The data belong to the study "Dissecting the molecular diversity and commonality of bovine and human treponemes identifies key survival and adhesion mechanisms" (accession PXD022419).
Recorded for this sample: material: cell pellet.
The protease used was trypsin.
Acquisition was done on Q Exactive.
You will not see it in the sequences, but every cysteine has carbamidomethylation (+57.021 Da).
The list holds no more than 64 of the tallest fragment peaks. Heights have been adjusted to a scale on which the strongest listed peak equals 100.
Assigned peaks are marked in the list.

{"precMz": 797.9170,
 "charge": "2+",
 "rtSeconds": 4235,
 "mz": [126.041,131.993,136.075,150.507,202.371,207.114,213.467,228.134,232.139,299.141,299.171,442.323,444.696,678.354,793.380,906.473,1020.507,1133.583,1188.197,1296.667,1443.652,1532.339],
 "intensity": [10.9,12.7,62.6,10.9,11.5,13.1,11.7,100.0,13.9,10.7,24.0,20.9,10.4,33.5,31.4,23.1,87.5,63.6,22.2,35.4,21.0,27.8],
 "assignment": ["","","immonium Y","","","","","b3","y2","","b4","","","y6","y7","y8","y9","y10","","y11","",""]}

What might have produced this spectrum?
GGLAYLNLDEFAVGR
ID confidence: near certain, 99%